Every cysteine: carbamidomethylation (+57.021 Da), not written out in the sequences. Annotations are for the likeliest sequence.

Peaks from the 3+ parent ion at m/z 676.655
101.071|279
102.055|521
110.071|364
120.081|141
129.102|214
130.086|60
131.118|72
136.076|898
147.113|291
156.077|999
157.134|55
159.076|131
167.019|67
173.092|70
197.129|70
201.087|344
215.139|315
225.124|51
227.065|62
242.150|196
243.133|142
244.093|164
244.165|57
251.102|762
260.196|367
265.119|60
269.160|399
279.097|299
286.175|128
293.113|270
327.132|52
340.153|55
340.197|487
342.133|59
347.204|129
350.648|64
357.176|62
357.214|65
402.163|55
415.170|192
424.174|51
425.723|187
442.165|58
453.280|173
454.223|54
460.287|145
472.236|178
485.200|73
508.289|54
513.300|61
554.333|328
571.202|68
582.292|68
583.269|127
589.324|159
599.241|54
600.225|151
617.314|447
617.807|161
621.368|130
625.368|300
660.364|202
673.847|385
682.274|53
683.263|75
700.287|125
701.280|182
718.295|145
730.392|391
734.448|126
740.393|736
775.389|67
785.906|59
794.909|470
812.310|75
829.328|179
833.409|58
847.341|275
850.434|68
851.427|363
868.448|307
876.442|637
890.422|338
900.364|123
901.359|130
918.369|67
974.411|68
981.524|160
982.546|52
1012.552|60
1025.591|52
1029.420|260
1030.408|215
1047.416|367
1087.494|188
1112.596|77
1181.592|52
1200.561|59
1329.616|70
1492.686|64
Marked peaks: y1 at 156.077; y7 at 740.393; immonium E at 102.055; y3 at 340.197; y2 at 269.160; b10 at 1047.416; immonium H at 110.071; y8-NH3 at 851.427; y5 at 554.333; y8 at 868.448; y6 at 625.368; a1 at 101.071; b8 at 847.341; b10-H2O at 1029.420; b10-NH3 at 1030.408; y8-H2O++ at 425.723; b7-NH3 at 701.280; b8-H2O at 829.328; y4 at 453.280; y9 at 981.524; b6-NH3 at 600.225; b7 at 718.295; b9-NH3 at 901.359; int(ATL) at 286.175; b7-H2O at 700.287; b9-H2O at 900.364; b5-NH3 at 485.200; y8-H2O at 850.434; b9 at 918.369; int(ATLA) at 357.214; int(LQD) at 357.176; int(TGQD) at 402.163; b6-H2O at 599.241
Match: QSTGQDTEAELQDATLALH - high
PTMs: none; Theoretical neutral mass: 2026.9443 Da; Source protein: Nectin-2 (NECTIN2, Q92692); Protein positions: 110-128; Protein's organism: Homo sapiens; Precursor neutral mass: 2026.943 Da; Stretches of unproven order: Q1-T7

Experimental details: In terms of species, the sample is from Homo sapiens. Conditions of this sample: method: Q Exactive, LC-MS/MS. The technique used to fragment the peptides was HCD.